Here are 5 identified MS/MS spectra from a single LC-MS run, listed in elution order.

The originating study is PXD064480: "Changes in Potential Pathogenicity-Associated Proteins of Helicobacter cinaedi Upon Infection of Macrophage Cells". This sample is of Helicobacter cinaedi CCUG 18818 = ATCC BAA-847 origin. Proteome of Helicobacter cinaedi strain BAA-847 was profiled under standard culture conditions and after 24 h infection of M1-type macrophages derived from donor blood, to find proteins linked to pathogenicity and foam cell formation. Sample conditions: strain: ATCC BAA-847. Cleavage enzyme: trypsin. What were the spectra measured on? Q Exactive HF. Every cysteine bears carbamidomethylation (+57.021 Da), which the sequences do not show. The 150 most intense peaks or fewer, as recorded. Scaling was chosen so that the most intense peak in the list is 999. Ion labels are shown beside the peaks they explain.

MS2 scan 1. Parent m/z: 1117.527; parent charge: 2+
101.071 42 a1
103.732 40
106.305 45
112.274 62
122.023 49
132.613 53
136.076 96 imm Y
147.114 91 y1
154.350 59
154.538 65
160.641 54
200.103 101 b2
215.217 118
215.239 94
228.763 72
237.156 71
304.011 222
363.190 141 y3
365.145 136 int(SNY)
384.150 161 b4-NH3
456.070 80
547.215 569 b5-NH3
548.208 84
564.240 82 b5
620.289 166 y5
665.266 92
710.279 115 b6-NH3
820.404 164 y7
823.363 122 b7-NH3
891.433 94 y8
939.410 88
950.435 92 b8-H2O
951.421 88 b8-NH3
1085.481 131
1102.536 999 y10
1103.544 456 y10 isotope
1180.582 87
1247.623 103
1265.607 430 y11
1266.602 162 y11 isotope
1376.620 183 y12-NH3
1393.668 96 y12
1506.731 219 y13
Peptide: QASNYYLQYPNASLQESEK isolated at M+1, probability 0.99

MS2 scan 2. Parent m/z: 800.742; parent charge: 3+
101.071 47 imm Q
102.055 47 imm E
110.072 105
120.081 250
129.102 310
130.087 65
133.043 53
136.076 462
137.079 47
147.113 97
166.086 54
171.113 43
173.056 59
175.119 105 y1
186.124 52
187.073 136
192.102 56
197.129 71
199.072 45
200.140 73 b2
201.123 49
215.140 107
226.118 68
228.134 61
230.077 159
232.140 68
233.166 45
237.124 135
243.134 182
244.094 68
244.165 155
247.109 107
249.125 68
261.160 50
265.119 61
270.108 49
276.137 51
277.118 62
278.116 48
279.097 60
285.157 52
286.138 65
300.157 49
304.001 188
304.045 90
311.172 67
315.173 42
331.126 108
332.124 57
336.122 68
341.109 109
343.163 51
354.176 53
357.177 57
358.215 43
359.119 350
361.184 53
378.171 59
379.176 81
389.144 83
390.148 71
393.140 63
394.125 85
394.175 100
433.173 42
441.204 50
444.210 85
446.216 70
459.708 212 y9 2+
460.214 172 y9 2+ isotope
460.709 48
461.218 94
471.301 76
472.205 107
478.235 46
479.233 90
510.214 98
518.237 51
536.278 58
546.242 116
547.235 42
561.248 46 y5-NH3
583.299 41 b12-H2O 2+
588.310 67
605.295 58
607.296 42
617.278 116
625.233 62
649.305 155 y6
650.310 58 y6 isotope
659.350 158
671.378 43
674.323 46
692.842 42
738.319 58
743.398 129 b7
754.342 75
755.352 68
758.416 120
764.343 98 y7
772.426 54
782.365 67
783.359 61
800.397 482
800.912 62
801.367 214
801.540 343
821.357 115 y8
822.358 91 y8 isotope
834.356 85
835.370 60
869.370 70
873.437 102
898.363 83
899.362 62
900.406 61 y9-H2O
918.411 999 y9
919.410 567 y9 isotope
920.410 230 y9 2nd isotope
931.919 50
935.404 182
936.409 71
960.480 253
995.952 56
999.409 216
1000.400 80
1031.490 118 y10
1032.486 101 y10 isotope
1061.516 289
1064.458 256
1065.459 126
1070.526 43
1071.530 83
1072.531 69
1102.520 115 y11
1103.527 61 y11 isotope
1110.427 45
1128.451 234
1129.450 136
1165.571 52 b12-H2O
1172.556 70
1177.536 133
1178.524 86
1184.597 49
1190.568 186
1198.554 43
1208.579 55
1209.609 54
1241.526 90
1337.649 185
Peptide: AKSVDEIPQGASIAIPGDASNMAR isolated at M+2, probability 0.90

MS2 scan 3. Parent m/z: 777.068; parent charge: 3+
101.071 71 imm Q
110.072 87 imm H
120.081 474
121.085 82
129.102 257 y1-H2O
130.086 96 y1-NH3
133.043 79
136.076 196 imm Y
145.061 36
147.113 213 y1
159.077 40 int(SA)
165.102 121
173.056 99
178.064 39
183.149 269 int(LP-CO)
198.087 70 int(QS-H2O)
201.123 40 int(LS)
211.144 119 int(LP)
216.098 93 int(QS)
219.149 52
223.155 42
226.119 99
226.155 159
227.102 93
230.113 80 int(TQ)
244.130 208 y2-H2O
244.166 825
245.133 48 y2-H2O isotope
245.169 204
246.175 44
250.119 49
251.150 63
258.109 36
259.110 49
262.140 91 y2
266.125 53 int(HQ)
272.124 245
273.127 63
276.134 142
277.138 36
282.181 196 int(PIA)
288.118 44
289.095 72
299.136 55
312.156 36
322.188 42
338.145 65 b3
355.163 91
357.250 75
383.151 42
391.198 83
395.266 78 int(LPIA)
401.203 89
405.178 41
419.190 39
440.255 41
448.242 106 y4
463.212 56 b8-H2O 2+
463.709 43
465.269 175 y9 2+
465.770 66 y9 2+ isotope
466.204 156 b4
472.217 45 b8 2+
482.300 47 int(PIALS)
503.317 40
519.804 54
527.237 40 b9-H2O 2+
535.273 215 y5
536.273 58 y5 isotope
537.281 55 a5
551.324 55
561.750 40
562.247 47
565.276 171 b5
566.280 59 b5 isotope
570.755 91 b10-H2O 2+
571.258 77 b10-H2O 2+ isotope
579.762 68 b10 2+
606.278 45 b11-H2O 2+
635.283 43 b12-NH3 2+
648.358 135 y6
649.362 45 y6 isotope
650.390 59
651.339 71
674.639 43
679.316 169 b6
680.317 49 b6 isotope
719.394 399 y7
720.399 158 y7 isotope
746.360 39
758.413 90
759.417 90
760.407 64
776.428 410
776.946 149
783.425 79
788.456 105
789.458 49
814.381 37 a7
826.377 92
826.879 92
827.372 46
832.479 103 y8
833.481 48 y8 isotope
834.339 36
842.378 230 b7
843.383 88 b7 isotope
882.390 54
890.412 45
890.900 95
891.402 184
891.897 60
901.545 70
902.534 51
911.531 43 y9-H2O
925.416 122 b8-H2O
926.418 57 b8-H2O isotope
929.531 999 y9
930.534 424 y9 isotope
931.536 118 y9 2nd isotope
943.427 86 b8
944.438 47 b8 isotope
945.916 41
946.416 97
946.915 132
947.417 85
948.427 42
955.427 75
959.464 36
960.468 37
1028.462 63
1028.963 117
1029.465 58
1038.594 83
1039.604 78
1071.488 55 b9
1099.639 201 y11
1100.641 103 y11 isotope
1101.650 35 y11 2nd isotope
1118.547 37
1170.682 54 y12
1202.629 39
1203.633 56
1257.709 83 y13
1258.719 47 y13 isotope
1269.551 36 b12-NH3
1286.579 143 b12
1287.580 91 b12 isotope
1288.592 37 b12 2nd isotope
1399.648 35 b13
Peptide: AEHQVNYTQSAGLPIALSSVDK isolated at M+1, probability 0.99

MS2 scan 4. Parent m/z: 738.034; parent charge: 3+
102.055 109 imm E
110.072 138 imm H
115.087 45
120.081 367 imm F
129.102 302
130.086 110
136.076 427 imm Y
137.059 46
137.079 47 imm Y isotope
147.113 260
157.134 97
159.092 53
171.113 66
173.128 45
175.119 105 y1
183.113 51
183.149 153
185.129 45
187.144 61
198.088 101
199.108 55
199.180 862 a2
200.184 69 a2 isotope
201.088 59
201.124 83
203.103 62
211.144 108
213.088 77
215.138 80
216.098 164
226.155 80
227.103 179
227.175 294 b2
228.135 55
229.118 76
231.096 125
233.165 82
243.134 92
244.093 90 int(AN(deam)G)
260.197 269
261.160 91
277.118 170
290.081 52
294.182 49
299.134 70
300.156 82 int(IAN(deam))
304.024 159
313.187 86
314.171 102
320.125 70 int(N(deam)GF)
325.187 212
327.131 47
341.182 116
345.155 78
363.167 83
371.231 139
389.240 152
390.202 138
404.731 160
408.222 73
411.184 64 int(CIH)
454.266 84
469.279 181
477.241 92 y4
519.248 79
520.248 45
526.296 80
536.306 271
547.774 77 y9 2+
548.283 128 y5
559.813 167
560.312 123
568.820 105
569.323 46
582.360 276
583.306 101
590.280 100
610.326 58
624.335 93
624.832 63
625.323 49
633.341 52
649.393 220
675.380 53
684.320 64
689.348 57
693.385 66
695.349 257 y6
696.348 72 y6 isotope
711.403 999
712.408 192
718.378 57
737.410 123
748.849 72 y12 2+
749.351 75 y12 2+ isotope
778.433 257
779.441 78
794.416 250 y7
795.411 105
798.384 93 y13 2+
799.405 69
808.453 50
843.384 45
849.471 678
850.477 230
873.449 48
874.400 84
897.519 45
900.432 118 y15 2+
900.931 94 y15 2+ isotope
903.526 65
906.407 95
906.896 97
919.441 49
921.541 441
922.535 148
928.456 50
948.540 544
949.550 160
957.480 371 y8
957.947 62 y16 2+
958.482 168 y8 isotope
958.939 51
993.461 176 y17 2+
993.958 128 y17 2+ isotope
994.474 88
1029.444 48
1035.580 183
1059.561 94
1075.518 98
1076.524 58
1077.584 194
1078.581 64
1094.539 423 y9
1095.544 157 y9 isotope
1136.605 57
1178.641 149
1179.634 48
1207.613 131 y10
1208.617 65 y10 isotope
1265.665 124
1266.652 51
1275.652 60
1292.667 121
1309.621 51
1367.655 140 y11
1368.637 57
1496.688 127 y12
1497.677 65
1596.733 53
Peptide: LIAN(deam)GFVECIHYVFASSQR, probability 0.90

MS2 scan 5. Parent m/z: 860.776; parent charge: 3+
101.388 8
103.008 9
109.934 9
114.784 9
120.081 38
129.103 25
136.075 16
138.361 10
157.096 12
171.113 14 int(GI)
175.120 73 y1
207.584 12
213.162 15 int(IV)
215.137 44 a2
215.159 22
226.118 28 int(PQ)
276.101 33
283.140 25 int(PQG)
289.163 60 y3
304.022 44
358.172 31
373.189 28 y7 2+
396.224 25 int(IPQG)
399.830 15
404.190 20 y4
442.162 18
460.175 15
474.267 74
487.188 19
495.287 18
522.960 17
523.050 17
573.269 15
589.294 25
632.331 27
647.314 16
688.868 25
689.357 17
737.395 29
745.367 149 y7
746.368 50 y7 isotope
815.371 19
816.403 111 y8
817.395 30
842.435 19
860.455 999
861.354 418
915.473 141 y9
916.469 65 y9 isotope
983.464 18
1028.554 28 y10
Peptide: EIPQGIVNQLEDGGTIVAPMLDGGR isolated at M+1, probability 0.85